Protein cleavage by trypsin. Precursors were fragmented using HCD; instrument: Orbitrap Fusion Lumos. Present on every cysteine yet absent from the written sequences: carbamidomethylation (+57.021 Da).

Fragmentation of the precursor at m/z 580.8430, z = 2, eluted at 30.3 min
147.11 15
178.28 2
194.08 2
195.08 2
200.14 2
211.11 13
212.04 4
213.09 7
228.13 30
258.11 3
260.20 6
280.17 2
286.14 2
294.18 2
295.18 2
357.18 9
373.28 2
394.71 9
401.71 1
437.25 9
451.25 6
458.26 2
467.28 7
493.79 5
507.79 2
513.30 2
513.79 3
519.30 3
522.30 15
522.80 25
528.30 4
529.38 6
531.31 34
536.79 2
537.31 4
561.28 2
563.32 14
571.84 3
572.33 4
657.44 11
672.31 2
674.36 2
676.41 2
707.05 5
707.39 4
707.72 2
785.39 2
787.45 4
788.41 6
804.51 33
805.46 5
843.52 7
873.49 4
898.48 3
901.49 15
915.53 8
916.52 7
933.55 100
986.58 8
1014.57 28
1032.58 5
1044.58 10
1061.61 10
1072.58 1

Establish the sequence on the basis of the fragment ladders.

The precursor ion (m/z 580.8430, charge 2+) has a neutral mass of 1159.671 Da.

Beginning at water plus a proton (19.018), read the y ions from the C-terminus:
y1 147.11: +128.09 = K
y2 260.20: +113.09 = L/I
y3 373.28: +113.08 = L/I
y4 529.38: +156.10 = R
y5 657.44: +128.06 = Q
y6 804.51: +147.07 = F
y7 933.55: +129.04 = E
y8 1061.61: +128.06 = Q
How far from the last y ion to MH+? 99.07 = V

b series | from N-terminus | start H+ (1.007):
b2 228.13: +227.12 = a gap, perhaps A + R, or L/I + N, or Q + V
b3 357.18: +129.05 = E
b? 788.41: +431.23 = an unread stretch
b? 901.49: +113.08 = L/I
b? 1014.57: +113.08 = L/I
MH+ minus water minus the last b ion: 128.10 = K

Record: peptide VQEFQRLLK, matched; mass 1159.671 Da, calculated. Note that the steps do not separate L from I.

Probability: 99%
Peak annotations: 933.55 (y7), 531.31 (y8^2), 804.51 (y6), 228.13 (b2), 1014.57 (b8), 522.80 (y8-NH3^2), 522.30 (y8-H2O^2), 147.11 (y1), 901.49 (b7), 211.11 (b2-NH3), 657.44 (y5), 1061.61 (y8), 1044.58 (y8-NH3), 357.18 (b3), 394.71 (b6^2), 915.53 (y7-H2O), 986.58 (a8), 467.28 (y7^2), 916.52 (y7-NH3), 260.20 (y2), 788.41 (b6), 529.38 (y4), 451.25 (b7^2), 572.33 (precursor-NH3^2), 873.49 (a7), 258.11 (int QE), 571.84 (precursor-H2O^2), 200.14 (a2), 561.28 (int EFQR), 507.79 (b8^2), 373.28 (y3)